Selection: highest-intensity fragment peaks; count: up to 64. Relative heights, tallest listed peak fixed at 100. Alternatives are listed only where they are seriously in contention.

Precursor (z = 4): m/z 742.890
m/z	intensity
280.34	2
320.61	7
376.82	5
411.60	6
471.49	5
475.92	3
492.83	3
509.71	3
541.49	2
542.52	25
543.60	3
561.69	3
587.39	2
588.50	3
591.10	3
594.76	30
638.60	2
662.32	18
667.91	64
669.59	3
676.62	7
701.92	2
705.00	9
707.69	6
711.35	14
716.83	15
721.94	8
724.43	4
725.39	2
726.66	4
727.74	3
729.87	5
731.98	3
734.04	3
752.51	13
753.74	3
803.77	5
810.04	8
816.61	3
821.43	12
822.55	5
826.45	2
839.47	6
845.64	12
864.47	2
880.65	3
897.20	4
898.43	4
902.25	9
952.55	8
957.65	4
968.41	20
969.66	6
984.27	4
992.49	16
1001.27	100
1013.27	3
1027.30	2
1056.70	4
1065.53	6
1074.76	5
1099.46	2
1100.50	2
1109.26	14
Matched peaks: y7 at 821.43, y9 +DY at 1099.46, y14 2+ at 845.64, y15 2+ +L at 902.25, y16 2+ +T at 952.55, y17 2+ +P at 1001.27, y17 3+ at 667.91, y19 2+ +SE at 1109.26, b3 +(tmt)-LQA at 542.52, b5 +PL at 752.51, b6 +S at 839.47, b7 +E at 968.41, b13 2+ at 816.61, b17 3+ at 716.83, b16 3+ or y17-NH3 3+ at 662.32, y18-H2O 3+ or y18-NH3 3+ at 705.00, b3 13C at 543.60
Best candidate: (tmt)-LQAPLSEPTLSQHTHDYPYSLVSR
Match probability: 99%
PTMs: a TMT 6/10/11-plex tag on the N-terminus | Elemental formula: C130[13C]4H207N34[15N]O41 | Calculated mass: 2967.5293 Da | Matched intensity: 59% | Bond coverage: 10 of 23 | Source protein: Transmembrane protein 214 (TMEM214, Q6NUQ4) | Location: 153-176 | Neutral mass: 2967.531 Da

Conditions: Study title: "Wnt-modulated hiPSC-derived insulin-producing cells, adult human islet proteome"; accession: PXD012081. This one is from Homo sapiens. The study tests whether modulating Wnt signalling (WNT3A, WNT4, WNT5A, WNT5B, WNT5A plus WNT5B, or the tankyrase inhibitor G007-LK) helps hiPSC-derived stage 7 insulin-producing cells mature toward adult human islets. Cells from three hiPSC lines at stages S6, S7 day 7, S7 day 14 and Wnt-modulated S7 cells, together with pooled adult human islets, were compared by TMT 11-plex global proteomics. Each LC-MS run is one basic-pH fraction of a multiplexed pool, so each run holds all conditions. Recorded for this sample: run type: fraction series; material: hiPSC-derived pancreatic endocrine cells and adult pancreatic islets (mixed in TMT pool); extract: basic pH reversed-phase peptide fraction. Protease: trypsin. The mass spectrometer used was Orbitrap Fusion, with CID as the fragmentation method. The fragment scans are low resolution (about ±0.5 m/z).